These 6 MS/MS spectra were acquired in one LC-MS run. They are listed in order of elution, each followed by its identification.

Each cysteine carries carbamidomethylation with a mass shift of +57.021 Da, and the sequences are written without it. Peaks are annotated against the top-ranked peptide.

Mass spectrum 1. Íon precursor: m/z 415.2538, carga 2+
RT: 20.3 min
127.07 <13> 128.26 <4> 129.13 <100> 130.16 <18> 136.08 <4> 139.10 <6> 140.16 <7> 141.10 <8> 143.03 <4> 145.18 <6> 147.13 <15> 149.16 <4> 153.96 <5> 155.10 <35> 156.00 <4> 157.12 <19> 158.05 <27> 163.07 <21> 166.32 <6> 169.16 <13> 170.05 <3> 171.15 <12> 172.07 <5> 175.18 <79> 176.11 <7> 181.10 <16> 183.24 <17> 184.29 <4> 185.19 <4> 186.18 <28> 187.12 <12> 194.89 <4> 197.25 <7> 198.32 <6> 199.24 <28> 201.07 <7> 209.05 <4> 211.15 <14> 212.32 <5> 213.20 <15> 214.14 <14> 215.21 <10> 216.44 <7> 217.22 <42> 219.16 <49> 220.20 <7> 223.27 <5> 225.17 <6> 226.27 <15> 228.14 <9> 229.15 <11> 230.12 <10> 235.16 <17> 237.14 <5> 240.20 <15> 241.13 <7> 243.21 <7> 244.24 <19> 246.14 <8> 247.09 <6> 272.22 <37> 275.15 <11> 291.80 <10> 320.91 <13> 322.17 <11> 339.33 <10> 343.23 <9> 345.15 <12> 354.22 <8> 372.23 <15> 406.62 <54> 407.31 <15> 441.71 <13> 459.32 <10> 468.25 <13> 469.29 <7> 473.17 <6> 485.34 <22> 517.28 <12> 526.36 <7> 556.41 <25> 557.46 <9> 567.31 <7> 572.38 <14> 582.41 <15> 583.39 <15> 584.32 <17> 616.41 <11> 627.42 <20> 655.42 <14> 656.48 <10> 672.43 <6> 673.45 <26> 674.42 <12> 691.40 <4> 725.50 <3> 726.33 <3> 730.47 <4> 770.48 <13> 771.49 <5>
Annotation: {"a1": 129.13, "y1": 175.18, "precursor-H2O^2+": 406.62, "y6": 673.45, "b4": 485.34, "y1-H2O": 157.12, "b5": 584.32, "b2-H2O": 240.20, "b6": 655.42, "y5": 572.38, "b4-NH3": 468.25, "y6 iso1": 674.42, "y3": 345.15, "y2-NH3": 229.15, "y4": 459.32, "y2-H2O": 228.14, "a3": 343.23, "y2": 246.14, "b3-NH3": 354.22, "b5-NH3": 567.31}
Matches:
- RTINVAR: 99%
Matched intensity: 33%
Backbone bonds with an ion: 6 of 6
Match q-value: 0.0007
Order not fixed by the main ion series: none

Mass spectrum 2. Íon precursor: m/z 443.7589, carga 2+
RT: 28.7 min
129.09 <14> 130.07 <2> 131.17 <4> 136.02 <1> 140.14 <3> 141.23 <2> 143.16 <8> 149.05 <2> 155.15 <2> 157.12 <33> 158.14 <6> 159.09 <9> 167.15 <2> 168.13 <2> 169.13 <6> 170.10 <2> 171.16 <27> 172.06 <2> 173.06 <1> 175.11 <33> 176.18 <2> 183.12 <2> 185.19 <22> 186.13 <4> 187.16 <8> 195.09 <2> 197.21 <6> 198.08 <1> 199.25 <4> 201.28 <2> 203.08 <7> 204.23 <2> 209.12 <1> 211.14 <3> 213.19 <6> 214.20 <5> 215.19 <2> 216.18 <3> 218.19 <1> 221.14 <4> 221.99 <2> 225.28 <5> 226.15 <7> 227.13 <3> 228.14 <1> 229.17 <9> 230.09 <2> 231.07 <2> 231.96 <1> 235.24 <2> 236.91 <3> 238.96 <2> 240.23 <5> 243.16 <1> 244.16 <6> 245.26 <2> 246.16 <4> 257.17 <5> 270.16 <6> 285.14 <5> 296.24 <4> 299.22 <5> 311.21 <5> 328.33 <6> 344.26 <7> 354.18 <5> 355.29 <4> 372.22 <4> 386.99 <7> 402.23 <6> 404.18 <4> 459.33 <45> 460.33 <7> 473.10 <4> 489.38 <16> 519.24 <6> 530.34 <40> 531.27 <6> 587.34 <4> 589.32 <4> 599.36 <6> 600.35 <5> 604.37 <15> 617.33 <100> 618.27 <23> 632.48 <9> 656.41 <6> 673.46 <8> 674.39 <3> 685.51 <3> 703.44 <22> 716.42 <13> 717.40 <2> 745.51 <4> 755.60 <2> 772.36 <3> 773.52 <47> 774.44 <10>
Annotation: {"y7": 617.33, "y9": 773.52, "y5": 459.33, "y6": 530.34, "y1": 175.11, "y1-H2O": 157.12, "b2": 171.16, "y7 iso1": 618.27, "y8": 716.42, "y9 iso1": 774.44, "y2-NH3": 229.17, "a2": 143.16, "y5 iso1": 460.33, "y7-H2O": 599.36, "y6 iso1": 531.27, "y4": 402.23, "b3": 270.16, "y2": 246.16, "y8 iso1": 717.40}
Matches:
- LGVSAGGVAR: 99%
Matched intensity: 54%
Backbone bonds with an ion: 8 of 9
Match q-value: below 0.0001
Order not fixed by the main ion series: G7-V8

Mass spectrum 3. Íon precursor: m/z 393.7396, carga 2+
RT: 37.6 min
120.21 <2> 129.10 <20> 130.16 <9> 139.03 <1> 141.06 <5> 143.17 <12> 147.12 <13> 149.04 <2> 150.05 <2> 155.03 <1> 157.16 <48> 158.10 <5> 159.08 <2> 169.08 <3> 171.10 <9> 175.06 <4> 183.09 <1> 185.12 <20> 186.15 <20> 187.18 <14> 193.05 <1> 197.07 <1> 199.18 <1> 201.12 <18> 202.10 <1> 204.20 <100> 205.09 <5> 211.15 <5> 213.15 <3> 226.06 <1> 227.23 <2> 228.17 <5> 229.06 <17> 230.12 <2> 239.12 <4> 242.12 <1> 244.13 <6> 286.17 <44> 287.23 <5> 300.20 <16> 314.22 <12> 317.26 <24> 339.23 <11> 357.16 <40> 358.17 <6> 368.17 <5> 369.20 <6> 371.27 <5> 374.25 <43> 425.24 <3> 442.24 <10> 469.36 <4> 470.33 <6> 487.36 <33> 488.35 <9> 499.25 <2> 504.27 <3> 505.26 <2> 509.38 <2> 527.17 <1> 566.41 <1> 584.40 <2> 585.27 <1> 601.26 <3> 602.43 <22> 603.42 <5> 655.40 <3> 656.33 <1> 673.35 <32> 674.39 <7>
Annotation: {"y2": 204.20, "a2": 157.16, "y4": 374.25, "y5": 487.36, "y7": 673.35, "y3": 317.26, "y6": 602.43, "b2": 185.12, "y1-H2O": 129.10, "b3": 300.20, "y1": 147.12, "y5 iso1": 488.35, "y7 iso1": 674.39, "y6 iso1": 603.42, "y5-H2O": 469.36, "y7-H2O": 655.40, "y6-H2O": 584.40, "y7-H2O iso1": 656.33}
Matches:
- IADLGIGK: 99%
Matched intensity: 55%
Backbone bonds with an ion: 7 of 7
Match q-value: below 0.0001
Order not fixed by the main ion series: none

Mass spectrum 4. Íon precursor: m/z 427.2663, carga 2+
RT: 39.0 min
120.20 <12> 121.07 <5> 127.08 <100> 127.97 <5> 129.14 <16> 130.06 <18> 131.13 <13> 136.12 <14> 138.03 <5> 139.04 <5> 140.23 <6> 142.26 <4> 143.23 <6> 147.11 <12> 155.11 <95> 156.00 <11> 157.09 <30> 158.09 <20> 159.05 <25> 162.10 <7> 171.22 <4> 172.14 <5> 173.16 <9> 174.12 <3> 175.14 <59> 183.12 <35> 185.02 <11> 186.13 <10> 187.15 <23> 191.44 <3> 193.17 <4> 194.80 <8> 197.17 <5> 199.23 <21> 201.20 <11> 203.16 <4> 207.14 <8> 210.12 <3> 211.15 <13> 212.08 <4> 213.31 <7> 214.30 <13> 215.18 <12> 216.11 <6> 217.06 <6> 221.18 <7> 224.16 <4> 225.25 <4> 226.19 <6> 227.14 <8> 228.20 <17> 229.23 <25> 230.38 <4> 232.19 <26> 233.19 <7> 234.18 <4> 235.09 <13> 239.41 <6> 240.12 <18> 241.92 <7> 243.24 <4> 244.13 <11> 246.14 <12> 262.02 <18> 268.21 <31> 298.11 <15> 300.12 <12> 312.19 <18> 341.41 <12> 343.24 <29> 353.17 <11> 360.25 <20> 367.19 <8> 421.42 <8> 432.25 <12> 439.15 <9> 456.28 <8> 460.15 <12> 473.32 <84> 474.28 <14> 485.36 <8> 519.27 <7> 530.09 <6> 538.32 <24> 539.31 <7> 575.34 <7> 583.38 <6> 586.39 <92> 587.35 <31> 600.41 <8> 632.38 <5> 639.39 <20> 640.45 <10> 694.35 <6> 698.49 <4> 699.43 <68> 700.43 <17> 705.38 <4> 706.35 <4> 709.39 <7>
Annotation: {"a2": 127.08, "b2": 155.11, "y5": 586.39, "y4": 473.32, "y6": 699.43, "y1": 175.14, "b3": 268.21, "y5 iso1": 587.35, "y1-H2O": 157.09, "y3-NH3": 343.24, "y3": 360.25, "a3": 240.12, "y2-H2O": 228.20, "y6 iso1": 700.43, "y4 iso1": 474.28, "y2": 246.14, "y4-NH3": 456.28}
Matches:
- GPLLINAR: 99%
Matched intensity: 47%
Backbone bonds with an ion: 6 of 7
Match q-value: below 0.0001
Order not fixed by the main ion series: G1-P2

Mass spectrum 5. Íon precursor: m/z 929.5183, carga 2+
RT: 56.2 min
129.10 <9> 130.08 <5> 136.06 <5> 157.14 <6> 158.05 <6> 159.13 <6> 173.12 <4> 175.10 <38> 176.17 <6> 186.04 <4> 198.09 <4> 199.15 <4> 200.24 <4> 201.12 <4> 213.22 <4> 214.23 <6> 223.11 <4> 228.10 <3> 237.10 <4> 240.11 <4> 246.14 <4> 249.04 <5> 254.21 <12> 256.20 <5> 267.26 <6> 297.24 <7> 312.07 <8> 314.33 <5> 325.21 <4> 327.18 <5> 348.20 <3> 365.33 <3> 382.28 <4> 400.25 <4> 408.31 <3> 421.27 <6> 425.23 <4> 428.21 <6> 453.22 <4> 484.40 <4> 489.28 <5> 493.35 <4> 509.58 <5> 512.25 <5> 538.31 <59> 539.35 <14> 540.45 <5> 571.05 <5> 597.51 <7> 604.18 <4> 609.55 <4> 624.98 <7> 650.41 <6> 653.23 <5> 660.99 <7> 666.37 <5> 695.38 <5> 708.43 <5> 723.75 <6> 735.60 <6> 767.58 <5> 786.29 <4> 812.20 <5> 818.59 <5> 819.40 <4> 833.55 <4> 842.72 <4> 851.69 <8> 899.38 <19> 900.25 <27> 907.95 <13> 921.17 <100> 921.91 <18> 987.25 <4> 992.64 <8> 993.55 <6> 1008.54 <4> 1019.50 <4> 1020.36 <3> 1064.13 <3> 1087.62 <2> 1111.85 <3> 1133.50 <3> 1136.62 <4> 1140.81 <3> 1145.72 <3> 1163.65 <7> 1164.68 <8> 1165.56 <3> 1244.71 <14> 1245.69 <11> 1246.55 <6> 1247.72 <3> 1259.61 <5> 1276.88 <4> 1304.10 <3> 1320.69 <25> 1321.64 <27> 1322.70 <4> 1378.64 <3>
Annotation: {"y4": 538.31, "y1": 175.10, "b13": 1320.69, "y4 iso1": 539.35, "b2": 254.21, "a1": 129.10, "b10": 992.64, "y10": 1163.65, "y1-NH3": 158.05, "b10 iso1": 993.55, "y1-H2O": 157.14, "b7": 695.38, "a5": 453.22, "b2-NH3": 237.10, "y3": 425.23, "y3-NH3": 408.31}
Matches:
- RPGGLTLPAENVDLLHR: 99%
Matched intensity: 27%
Backbone bonds with an ion: 6 of 16
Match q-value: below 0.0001
Order not fixed by the main ion series: R1-P2, G3-L7, P8-E10, N11-D13, L15-H16

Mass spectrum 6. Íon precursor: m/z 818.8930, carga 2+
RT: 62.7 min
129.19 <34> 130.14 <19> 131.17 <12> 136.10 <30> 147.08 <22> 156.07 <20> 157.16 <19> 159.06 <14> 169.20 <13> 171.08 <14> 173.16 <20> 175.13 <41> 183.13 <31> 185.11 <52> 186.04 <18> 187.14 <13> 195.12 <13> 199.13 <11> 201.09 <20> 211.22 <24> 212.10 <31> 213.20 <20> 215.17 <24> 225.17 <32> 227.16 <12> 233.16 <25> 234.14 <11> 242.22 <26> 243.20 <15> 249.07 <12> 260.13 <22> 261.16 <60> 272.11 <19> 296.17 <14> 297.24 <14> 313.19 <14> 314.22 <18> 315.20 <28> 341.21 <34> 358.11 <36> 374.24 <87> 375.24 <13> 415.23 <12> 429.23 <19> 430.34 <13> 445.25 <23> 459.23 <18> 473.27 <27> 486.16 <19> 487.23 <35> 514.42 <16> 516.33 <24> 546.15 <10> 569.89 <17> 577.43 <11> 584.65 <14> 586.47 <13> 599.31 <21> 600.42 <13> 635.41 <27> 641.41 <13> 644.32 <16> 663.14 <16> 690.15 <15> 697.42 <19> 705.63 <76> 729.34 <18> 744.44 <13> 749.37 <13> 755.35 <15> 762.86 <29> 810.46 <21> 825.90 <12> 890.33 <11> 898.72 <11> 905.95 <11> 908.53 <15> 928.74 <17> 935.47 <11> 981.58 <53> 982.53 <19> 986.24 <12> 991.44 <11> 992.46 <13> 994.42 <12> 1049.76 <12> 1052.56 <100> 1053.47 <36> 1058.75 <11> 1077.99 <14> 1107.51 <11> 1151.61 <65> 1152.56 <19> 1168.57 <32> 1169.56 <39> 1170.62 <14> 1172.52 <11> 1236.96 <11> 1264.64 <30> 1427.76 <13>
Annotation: {"y1": 175.13, "b2": 129.19, "y9": 1168.57, "immonium Y": 136.10, "y5": 635.41, "b7": 729.34, "y7": 908.53}
Matches:
- GAPNEPYCLPYTVR: 90%
Matched intensity: 9%
Backbone bonds with an ion: 5 of 13
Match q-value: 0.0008
Order not fixed by the main ion series: G1-A2, P3-E5, P6-Y7, C8-L9, P10-V13

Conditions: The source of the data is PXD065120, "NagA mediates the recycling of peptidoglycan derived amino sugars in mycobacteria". Sample from Mycolicibacterium smegmatis. The sample: material: whole cells; medium: Middlebrook 7H9; time: mid-exponential phase (OD600 0.8); genotype: wild type. For digestion, trypsin was used. The mass spectrometer used for acquisition was Orbitrap Fusion. MS2 resolution: low (0.5 m/z tolerance).